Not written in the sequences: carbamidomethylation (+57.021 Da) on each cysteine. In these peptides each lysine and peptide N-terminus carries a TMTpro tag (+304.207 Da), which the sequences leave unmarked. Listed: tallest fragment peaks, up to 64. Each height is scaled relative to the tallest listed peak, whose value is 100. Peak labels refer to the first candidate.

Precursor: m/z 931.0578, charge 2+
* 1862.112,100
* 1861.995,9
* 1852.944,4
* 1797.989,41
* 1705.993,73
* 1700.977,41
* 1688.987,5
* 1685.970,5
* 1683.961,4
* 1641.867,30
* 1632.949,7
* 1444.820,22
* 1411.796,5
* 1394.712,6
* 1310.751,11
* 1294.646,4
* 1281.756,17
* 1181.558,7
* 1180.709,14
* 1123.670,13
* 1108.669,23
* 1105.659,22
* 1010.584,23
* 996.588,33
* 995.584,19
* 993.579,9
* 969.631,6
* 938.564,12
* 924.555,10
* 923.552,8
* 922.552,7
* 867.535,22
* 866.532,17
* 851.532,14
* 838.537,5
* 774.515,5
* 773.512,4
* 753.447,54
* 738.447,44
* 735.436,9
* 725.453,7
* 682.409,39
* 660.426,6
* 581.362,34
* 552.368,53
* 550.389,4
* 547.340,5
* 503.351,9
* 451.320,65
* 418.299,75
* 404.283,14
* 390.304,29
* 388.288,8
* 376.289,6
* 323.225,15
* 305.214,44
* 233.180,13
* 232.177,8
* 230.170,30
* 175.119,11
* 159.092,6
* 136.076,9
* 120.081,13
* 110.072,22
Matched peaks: 451.32 y1; 552.37 y2; 738.45 y3; 851.53 y4; 938.56 y5; 995.58 y6; 1108.67 y7; 418.30 b1; 581.36 b2; 682.41 b3; 753.45 b4; 866.53 b5; 923.55 b6; 1010.58 b7; 1123.67 b8; 735.44 b4-H2O; 1105.66 b8-H2O; 390.30 a1; 725.45 a4; 838.54 a5; 922.55 parent-NH3^2; 136.08 imm Y; 159.09 imm W; 305.21 cleaved tag
Best candidate: IYTAIGSLWTK
Conf.: 0.99
PTMs: only the fixed ones
Formula: C76[13C]14H143N15[15N]4O22
Monoisotopic mass: 1860.1006 Da
Share of listed intensity explained: 49%
Bonds covered: 10 of 10
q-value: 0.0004
Species: Python bivittatus
Neutral mass: 1860.101 Da

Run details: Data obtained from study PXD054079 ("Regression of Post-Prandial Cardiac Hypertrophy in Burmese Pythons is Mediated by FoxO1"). Material from Python bivittatus was analysed. Experimental condition: material: heart ventricle tissue; mixed: pooled feeding timepoints (TMT multiplex). Proteolytic enzyme: trypsin. Mass spectrometer: Q Exactive HF-X. Fragment peaks have been charge-reduced to 1+ wherever their charge could be determined.